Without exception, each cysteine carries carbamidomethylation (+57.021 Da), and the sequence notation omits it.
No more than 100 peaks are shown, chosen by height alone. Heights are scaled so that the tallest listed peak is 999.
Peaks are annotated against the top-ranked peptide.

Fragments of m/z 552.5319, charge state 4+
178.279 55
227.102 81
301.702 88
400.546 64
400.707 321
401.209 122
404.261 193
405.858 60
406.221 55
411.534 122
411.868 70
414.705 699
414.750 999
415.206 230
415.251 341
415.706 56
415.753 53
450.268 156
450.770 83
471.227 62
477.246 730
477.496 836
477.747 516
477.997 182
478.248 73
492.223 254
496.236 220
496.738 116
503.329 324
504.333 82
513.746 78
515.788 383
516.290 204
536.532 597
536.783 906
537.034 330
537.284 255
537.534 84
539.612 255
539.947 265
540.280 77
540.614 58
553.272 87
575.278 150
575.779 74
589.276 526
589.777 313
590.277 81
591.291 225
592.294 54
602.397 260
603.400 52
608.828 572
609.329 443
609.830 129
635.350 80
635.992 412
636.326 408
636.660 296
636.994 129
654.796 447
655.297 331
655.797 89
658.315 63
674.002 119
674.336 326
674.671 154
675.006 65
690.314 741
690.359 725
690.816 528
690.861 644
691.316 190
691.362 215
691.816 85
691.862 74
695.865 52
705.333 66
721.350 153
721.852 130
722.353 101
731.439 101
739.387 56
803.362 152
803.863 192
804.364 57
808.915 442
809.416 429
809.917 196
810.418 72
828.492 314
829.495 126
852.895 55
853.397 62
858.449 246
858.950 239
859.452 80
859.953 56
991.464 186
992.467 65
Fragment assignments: 404.261: y3, 503.329: y4, 602.397: y5, 301.702: y5^2+, 731.439: y6, 828.492: y7, 414.750: y7^2+, 450.268: y8^2+, 515.788: y9^2+, 608.828: y10^2+, 406.221: y10^3+, 690.359: y11^2+, 808.915: y14^2+, 539.612: y14^3+, 858.449: y15^2+, 492.223: b4, 591.291: b5, 414.705: b8^2+, 991.464: b9, 496.236: b9^2+, 589.276: b10^2+, 654.796: b11^2+, 690.314: b12^2+, 803.362: b14^2+, 852.895: b15^2+, 536.532: p-CH4SO^4+, 227.102: internal PE, 415.206: b8^2+ 13C, 415.251: y7^2+ 13C, 415.706: b8^2+ 13C2, 415.753: y7^2+ 13C2, 450.770: y8^2+ 13C, 496.738: b9^2+ 13C, 504.333: y4 13C, 516.290: y9^2+ 13C, 536.783: p-CH4SO^4+ 13C, 537.034: p-CH4SO^4+ 13C2, 537.284: p-CH4SO^4+ 13C3, 539.947: y14^3+ 13C, 540.280: y14^3+ 13C2, 540.614: y14^3+ 13C3, 589.777: b10^2+ 13C, 590.277: b10^2+ 13C2, 592.294: b5 13C, 603.400: y5 13C, 609.329: y10^2+ 13C, 609.830: y10^2+ 13C2, 655.297: b11^2+ 13C, 655.797: b11^2+ 13C2, 690.816: b12^2+ 13C, 690.861: y11^2+ 13C, 691.316: b12^2+ 13C2, 691.362: y11^2+ 13C2, 691.816: b12^2+ 13C3, 691.862: y11^2+ 13C3, 803.863: b14^2+ 13C, 804.364: b14^2+ 13C2, 809.416: y14^2+ 13C, 809.917: y14^2+ 13C2, 810.418: y14^2+ 13C3, 829.495: y7 13C, 853.397: b15^2+ 13C, 858.950: y15^2+ 13C, 859.452: y15^2+ 13C2, 859.953: y15^2+ 13C3, 992.467: b9 13C
Interpretation: RSTM[+15.9949]VGT[-18.0106]PYWMAPEVVTRK
Confidence: 90%
Molecular formula: C98H155N27O27S2
Calculated mass: 2206.1027 Da
Explained intensity: 73%
Bond coverage: 11 of 18
Neutral mass: 2206.098 Da
Order not shown by the fragments: R1-M4, G6-P8, T17-K19

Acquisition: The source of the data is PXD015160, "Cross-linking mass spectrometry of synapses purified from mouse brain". The sample comes from Mus musculus. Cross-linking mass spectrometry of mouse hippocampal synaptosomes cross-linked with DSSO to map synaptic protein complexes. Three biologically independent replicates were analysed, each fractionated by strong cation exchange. Sample conditions: material: hippocampal synaptosomes; treatment: DSSO cross-linking. Peptides were generated by digestion with trypsin. Tandem mass spectra were obtained on LTQ Orbitrap by means of CID fragmentation.